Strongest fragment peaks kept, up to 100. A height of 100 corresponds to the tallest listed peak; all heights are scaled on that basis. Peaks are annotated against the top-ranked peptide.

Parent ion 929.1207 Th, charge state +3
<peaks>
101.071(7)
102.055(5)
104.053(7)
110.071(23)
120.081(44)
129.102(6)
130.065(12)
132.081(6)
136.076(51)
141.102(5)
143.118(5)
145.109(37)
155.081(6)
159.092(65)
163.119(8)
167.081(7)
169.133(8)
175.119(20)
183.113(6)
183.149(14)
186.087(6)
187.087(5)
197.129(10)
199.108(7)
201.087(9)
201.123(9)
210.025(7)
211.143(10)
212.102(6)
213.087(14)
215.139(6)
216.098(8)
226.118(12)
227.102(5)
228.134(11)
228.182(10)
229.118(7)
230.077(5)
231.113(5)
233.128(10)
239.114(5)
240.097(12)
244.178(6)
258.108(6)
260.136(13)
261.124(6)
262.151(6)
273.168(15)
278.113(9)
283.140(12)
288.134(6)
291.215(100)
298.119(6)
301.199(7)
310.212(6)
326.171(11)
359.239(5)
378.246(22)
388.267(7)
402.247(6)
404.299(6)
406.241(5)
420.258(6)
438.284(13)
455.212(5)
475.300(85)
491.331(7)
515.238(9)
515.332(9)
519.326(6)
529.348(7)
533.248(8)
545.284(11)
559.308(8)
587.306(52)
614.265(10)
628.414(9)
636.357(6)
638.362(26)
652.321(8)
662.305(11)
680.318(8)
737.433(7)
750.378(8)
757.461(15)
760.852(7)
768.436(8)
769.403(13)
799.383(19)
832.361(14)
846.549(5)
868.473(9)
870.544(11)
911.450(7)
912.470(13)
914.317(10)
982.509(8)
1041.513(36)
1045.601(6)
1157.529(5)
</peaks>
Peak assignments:
101.07 → imm Q
102.06 → imm E
104.05 → imm M
120.08 → imm F
136.08 → imm Y
145.11 → tag ion
159.09 → imm W
201.09 → int. AE
201.12 → int. DI-CO
213.09 → int. PD
216.10 → int. SGA
226.12 → int. QP
228.13 → int. GAV
229.12 → int. DI
233.13 → int. YP-CO
240.10 → int. EQ-H2O
258.11 → int. EQ
261.12 → int. YP
273.17 → b1
291.22 → y1
326.17 → int. PDI
378.25 → y2
455.21 → int. PDIE
475.30 → y3
559.31 → a3
587.31 → b3
638.36 → y4
769.40 → y5
799.38 → b5
868.47 → y6
912.47 → b6
1041.51 → b7
Proposed peptides: {"(itraq4)-QWQPDIEWAEQFSGAVMYPSK(itraq4)": 0.99}
Mods: an iTRAQ 4-plex tag on the N-terminus and an iTRAQ 4-plex tag on K21
Chemical formula: C123[13C]6H185N29[15N]2O36S
Theoretical neutral mass: 2784.3461 Da
Backbone bonds with an ion: 11 of 20
Protein: NADH dehydrogenase [ubiquinone] iron-sulfur protein 2, mitochondrial (Ndufs2, Q91WD5)
Position in protein: 36-56
Organism: Mus musculus
Measured neutral mass: 2784.340 Da
Order not shown by the fragments: W2-Q3, P4-D5, W8-A15

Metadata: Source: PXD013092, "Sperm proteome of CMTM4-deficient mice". Source species: Mus musculus. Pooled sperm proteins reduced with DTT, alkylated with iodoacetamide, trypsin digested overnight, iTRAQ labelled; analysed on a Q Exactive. Experimental condition: material: sperm; itraq mix: Cmtm4 knockout and wild type. Cleaved with trypsin. MS instrument: Q Exactive.